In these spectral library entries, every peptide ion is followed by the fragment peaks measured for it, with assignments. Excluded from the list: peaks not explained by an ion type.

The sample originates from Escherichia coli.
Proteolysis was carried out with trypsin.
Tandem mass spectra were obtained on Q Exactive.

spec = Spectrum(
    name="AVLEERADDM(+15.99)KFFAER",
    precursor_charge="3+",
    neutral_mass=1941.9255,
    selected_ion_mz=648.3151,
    Mz=[143.118, 171.113, 175.119, 375.197, 440.737, 472.737, 522.266, 530.249, 626.983, 669.336, 698.382, 733.855, 765.853, 766.357, 797.430, 798.376, 821.371, 830.375, 854.918, 877.916, 878.406, 884.448, 886.917, 999.474],
    i=[70, 37, 20, 10, 15, 19, 30, 7, 16, 62, 7, 23, 7, 7, 8, 28, 8, 40, 100, 7, 9, 12, 93, 33],
    ann=["a2", "b2", "y1", "y3", "y7-CH4SO²⁺", "y7²⁺", "y4", "y8²⁺", "precursor-CH4SO³⁺", "y5", "b6", "y12-CH4SO²⁺", "y12²⁺", "y12²⁺ iso1", "y6", "y13-CH4SO²⁺", "y13-H2O²⁺", "y13²⁺", "y14-CH4SO²⁺", "y14-H2O²⁺", "y14-NH3²⁺", "b8", "y14²⁺", "b9"]
)
Conf.: secure

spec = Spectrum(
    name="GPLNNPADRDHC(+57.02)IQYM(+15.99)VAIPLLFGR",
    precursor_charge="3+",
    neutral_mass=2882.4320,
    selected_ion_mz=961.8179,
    Mz=[110.071, 120.081, 127.087, 136.076, 155.082, 175.119, 183.149, 211.144, 232.140, 250.155, 268.166, 479.225, 674.296, 674.797, 702.430, 730.836, 794.867, 815.512, 876.397, 886.551, 985.616, 1034.971, 1050.495, 1068.655, 1132.659, 1231.717, 1295.721],
    i=[27, 15, 68, 20, 52, 30, 31, 42, 15, 19, 19, 15, 17, 22, 100, 15, 28, 42, 27, 74, 47, 19, 15, 24, 18, 33, 24],
    ann=["imm(H)", "imm(F)", "a2", "imm(Y)", "b2", "y1", "int PL-CO", "int PL", "y2", "b3-H2O", "b3", "b5-NH3", "b12²⁺", "b12²⁺ iso1", "y6", "b13²⁺", "b14²⁺", "y7", "b15²⁺", "y8", "y9", "b18²⁺", "b10", "y10-CH4SO", "y10", "y11-CH4SO", "y11"]
)
Conf.: secure

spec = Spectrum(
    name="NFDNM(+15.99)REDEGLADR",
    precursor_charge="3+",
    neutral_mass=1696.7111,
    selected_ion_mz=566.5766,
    Mz=[112.087, 120.081, 158.092, 175.119, 234.124, 245.092, 262.119, 273.119, 290.146, 344.157, 361.183, 474.268, 530.755, 531.288, 604.273, 629.294, 642.321, 660.332, 661.294, 686.808, 718.807, 775.357, 904.400],
    i=[9, 100, 11, 69, 72, 11, 11, 6, 8, 6, 22, 8, 6, 30, 6, 38, 6, 17, 21, 41, 36, 8, 8],
    ann=["imm(R-NH3)", "imm(F)", "y1-NH3", "y1", "a2", "b2-NH3", "b2", "y2-NH3", "y2", "y3-NH3", "y3", "y4", "y9²⁺", "y5", "y10²⁺", "y11-CH4SO²⁺", "y6-H2O", "y6", "y11²⁺", "y12-CH4SO²⁺", "y12²⁺", "y7", "y8"]
)
Conf.: secure